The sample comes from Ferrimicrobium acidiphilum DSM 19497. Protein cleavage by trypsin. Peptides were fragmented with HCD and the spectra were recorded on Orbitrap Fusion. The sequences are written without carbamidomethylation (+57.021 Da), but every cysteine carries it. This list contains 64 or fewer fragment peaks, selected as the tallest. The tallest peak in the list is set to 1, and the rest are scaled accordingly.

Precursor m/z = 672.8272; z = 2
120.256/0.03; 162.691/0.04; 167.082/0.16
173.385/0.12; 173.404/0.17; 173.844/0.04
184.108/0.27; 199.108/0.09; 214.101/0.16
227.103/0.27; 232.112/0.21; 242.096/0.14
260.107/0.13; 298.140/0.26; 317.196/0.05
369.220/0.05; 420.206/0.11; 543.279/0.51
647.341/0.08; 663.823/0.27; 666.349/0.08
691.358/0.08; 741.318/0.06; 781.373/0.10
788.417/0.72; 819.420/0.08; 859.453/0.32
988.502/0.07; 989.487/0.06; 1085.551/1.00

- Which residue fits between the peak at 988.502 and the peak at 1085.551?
  It works out to 97.049, which fits proline (P) (residue mass 97.053).

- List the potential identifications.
  QMPEAPSLAN(deam)SAK - 90%

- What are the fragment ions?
  internal-PE-CO 199.108
internal-PE 227.103
a2 232.112
b2-H2O 242.096
b2 260.107
internal-PEA 298.140
y4 420.206
y11(2+) 543.279
prec-H2O(2+) 663.823
y7 691.358
b7 741.318
y8 788.417
y9 859.453
y10 988.502
y11 1085.551

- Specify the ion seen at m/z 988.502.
  The peak at m/z 988.502 comes from y10, that is, the last 10 residues (EAPSLANSAK), charge 1+.

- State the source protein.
  Formiminotransferase-cyclodeaminase (FEAC_16140, A0A0D8FTS9), residues 61 to 73.

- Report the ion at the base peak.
  m/z 1085.551, ion y11, the last 11 residues (PEAPSLANSAK), charge 1+.

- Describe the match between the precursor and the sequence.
  Error +0.5 ppm vs. calculated m/z 672.8268.